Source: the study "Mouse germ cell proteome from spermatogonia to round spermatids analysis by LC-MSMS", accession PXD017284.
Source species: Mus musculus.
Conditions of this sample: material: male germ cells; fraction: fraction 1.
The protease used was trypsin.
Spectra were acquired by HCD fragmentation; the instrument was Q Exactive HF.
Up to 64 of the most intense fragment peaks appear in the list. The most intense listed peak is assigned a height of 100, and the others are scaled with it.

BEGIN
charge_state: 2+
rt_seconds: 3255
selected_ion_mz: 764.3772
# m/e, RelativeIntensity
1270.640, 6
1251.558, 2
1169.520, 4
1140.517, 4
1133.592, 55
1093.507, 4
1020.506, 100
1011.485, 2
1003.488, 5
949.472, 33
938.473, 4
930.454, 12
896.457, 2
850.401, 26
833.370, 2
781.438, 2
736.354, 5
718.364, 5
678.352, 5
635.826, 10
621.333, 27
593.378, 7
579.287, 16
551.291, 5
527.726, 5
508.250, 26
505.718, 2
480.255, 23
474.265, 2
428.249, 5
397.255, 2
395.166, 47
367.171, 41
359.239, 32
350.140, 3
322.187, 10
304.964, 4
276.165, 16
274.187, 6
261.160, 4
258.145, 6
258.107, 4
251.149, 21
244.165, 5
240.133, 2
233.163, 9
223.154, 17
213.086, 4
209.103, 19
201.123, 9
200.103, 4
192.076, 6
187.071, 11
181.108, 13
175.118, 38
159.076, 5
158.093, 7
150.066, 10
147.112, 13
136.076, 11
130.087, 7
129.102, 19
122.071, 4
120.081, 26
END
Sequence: GEAHLAVNDFDLAR 0.99
Elemental formula: C66H102N20O22; Matched intensity: 76%; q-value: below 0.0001; Protein's organism: Mus musculus; Residues the ladder does not order: G1-E2, L12-A13
Marked peaks:
- 120.081: imm F
- 158.093: y1-NH3+
- 159.076: a2+
- 175.118: y1+
- 181.108: int AH-CO
- 187.071: b2+
- 209.103: int AH
- 223.154: int HL-CO
- 251.149: int HL
- 258.107: b3+
- 322.187: int AHL
- 359.239: y3+
- 367.171: a4+
- 395.166: b4+
- 474.265: y4+
- 480.255: a5+
- 508.250: b5+
- 551.291: a6+
- 579.287: b6+
- 621.333: y5+
- 635.826: y11++
- 678.352: b7+
- 736.354: y6+
- 833.370: y7-NH3+
- 850.401: y7+
- 949.472: y8+
- 1003.488: y9-NH3+
- 1020.506: y9+
- 1133.592: y10+
- 1169.520: b11+
- 1270.640: y11+